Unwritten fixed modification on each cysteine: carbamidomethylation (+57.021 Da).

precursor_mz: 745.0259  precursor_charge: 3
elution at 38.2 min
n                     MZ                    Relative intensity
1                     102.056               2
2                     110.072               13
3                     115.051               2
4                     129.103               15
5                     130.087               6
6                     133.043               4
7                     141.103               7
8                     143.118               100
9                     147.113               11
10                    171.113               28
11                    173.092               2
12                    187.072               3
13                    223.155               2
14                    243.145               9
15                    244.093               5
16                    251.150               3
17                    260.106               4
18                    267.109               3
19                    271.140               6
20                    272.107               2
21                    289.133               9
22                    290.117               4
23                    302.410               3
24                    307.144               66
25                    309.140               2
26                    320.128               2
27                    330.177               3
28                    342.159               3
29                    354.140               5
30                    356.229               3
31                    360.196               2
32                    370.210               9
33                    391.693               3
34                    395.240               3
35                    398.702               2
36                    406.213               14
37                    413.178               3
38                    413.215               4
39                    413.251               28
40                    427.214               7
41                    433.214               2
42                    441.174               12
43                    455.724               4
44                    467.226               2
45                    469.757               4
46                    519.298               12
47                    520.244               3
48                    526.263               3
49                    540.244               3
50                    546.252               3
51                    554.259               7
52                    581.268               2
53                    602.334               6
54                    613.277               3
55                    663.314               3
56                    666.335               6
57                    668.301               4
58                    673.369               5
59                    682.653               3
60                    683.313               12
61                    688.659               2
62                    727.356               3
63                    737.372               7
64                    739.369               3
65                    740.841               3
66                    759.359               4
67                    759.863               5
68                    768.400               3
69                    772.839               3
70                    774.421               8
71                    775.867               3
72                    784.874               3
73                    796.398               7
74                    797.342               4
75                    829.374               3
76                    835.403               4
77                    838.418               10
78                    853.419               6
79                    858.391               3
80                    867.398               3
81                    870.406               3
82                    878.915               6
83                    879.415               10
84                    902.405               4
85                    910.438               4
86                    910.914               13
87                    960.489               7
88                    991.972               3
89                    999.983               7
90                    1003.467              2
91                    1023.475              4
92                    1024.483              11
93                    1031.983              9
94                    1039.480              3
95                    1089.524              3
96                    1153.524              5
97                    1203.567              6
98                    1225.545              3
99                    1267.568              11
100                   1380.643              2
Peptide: AVK(+114.04)SSEHINEGETAM(+15.99)LVCK
Assignment confidence: near certain, 99%
Not ruled out: none in contention
Monoisotopic mass: 2232.0515 Da | Precursor error: +2.0 ppm | Share of listed intensity explained: 78% | Bonds covered: 15 of 18 | Species: Homo sapiens
Peak annotations:
102.056,immonium E
110.072,immonium H
129.103,y1-H2O
130.087,y1-NH3
133.043,immonium C(cam)
143.118,a2
147.113,y1
171.113,b2
173.092,int. TA
187.072,int. EG
223.155,int. HI-CO
244.093,int. NE
251.150,int. HI
260.106,int. VC
267.109,int. EH
289.133,y2-H2O
290.117,y2-NH3
307.144,y2
320.128,int. TAM(+15.99)
330.177,int. K(+114.04)S
354.140,int. SEH
360.196,int. M(+15.99)LV
395.240,b3-H2O
406.213,y3
413.251,b3
427.214,b7++
433.214,int. TAM(+15.99)L
441.174,int. SSEH
467.226,int. SEHI
519.298,y4
546.252,int. K(+114.04)SSE
602.334,y5-CH4SO
666.335,y5
673.369,y6-CH4SO
727.356,y13-CH4SO++
737.372,y6
759.359,y13++
759.863,y13++ M+1
774.421,y7-CH4SO
775.867,b14-NH3++
835.403,b7-H2O
838.418,y7
853.419,b7
858.391,y15-H2O++
867.398,y15++
878.915,y16-CH4SO++
879.415,y16-CH4SO++ M+1
902.405,y16-NH3++
910.914,y16++
960.489,y9-CH4SO
999.983,y17-CH4SO++
1023.475,y17-NH3++
1024.483,y9
1031.983,y17++
1089.524,y10-CH4SO
1153.524,y10
1203.567,y11-CH4SO
1267.568,y11
1380.643,y12

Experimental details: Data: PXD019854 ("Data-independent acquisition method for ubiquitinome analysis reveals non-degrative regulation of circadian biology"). Source organism: Homo sapiens. Sample conditions: strain: U2OS; material: cells; treatment: MG132 (proteasome inhibitor); dose: 10 µM; time: 4 h; medium: DMEM with 10% fetal bovine serum; extract: diGly (K-ε-GG) antibody enrichment; fraction: pool P1. Proteins were digested with trypsin. Peptides were fragmented with HCD and the spectra were recorded on Q Exactive.